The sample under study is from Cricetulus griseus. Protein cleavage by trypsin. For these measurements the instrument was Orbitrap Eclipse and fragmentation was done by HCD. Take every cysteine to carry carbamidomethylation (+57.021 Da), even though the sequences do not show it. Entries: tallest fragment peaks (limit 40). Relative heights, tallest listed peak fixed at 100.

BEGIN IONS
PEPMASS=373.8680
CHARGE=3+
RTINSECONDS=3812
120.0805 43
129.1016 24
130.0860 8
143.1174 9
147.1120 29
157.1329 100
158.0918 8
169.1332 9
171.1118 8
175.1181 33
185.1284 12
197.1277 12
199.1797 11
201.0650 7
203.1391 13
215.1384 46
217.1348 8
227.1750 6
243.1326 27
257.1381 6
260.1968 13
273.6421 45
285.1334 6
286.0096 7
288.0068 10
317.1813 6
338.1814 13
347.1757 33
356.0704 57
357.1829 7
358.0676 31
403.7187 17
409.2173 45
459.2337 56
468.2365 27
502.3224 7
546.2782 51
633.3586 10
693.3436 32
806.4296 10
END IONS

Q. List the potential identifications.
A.
1. AIELFHAYR [99%]

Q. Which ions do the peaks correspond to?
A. immonium F (120.0805), a2 (157.1329), y1-17 (158.0918), y1 (175.1181), b2 (185.1284), internal-IE-28 (215.1384), internal-IE (243.1326), internal-FH-28 (257.1381), y4^2+ (273.6421), internal-FH (285.1334), y2 (338.1814), y5^2+ (347.1757), y6^2+ (403.7187), y3 (409.2173), y7-18^2+ (459.2337), y7^2+ (468.2365), y4 (546.2782), y5 (693.3436), y6 (806.4296)

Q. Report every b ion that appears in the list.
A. b2.

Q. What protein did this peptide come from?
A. Tyrosine-protein phosphatase non-receptor type 9 (Ptpn9, A0A9J7FZS5), residues 69 to 77; number of other genes with the same peptide: 2.

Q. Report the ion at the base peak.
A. The ion a2 accounts for m/z 157.1329: the first 2 residues (AI), charge 1+, minus CO.